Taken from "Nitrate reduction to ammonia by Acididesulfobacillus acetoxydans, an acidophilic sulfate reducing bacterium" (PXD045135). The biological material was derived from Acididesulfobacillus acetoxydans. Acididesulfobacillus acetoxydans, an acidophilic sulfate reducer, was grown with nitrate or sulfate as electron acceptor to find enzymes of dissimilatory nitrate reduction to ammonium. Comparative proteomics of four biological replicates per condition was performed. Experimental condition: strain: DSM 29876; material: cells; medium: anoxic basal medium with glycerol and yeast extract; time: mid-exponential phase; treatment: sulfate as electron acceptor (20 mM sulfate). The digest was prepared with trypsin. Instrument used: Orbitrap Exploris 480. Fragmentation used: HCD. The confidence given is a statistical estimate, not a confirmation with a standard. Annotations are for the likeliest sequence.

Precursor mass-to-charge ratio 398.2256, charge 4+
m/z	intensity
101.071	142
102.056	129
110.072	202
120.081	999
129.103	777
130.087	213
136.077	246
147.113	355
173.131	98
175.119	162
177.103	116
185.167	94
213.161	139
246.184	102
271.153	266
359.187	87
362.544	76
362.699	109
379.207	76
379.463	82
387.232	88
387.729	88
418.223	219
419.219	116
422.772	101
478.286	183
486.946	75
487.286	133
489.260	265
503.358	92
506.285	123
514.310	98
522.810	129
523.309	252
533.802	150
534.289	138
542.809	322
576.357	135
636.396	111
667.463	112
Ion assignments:
imm(Q): 101.071
imm(E): 102.056
imm(F): 120.081
y1-H2O: 129.103
y1-NH3: 130.087
b2^2: 136.077
y1: 147.113
internal LV-CO: 185.167
internal LV: 213.161
y2: 246.184
b2: 271.153
b3: 418.223
y7^2: 422.772
y8-H2O^2: 478.286
y8^2: 487.286
b4: 489.260
y9-NH3^2: 542.809
Peptide call: NRFAQENKDKLVK
How sure: 99%
PTMs: none; Calculated monoisotopic mass: 1588.8685 Da; Precursor error: +3.0 ppm; Bond coverage: 7 of 12; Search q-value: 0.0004; From protein: 3-hydroxyacyl-CoA dehydrogenase, NAD binding domain protein (DEACI_1576, A0A8S0WYR0); Position in protein: 57-69; Neutral mass: 1588.873 Da